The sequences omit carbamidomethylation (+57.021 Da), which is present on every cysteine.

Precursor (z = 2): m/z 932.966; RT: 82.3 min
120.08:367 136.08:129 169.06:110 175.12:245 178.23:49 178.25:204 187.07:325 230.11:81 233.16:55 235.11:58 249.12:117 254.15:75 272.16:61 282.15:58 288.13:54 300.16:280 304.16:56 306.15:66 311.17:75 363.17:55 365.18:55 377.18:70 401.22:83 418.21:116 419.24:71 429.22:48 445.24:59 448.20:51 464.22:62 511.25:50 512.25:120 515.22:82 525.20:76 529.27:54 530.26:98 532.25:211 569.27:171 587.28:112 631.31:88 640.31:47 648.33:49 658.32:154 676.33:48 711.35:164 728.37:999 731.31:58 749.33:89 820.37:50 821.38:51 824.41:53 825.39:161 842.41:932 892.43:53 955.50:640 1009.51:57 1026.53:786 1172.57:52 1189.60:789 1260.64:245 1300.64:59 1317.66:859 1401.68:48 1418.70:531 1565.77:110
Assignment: EGLFTGAYAINPVNNER
P(correct): 0.99
Chemical formula: C82H125N23O27
Theoretical neutral mass: 1863.9115 Da
Intensity explained: 86%
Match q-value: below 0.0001
Observed mass: 1863.917 Da
Residues whose order the peaks leave open: E1-G2
Matched peaks: 175.12 = y1, 304.16 = y2, 418.21 = y3, 532.25 = y4, 631.31 = y5, 728.37 = y6, 842.41 = y7, 955.50 = y8, 1026.53 = y9, 1189.60 = y10, 1260.64 = y11, 1317.66 = y12, 1418.70 = y13, 1565.77 = y14, 187.07 = b2, 300.16 = b3, 676.33 = b7, 515.22 = y4-NH3, 711.35 = y6-NH3, 824.41 = y7-H2O, 825.39 = y7-NH3, 1009.51 = y9-NH3, 1172.57 = y10-NH3, 1300.64 = y12-NH3, 1401.68 = y13-NH3, 169.06 = b2-H2O, 282.15 = b3-H2O, 429.22 = b4-H2O, 530.26 = b5-H2O, 587.28 = b6-H2O, 658.32 = b7-H2O, 821.38 = b8-H2O, 892.43 = b9-H2O, 272.16 = a3, 230.11 = int(TGA), 235.11 = int(AY), 249.12 = int(FT), 288.13 = int(FTG-H2O), 306.15 = int(FTG), 311.17 = int(NPV), 363.17 = int(GAYA), 377.18 = int(FTGA), 120.08 = immonium F, 136.08 = immonium Y

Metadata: organism=Moorella thermoacetica ATCC 39073. Cleavage enzyme: trypsin. Fragmentation: HCD; instrument: Orbitrap Fusion Lumos.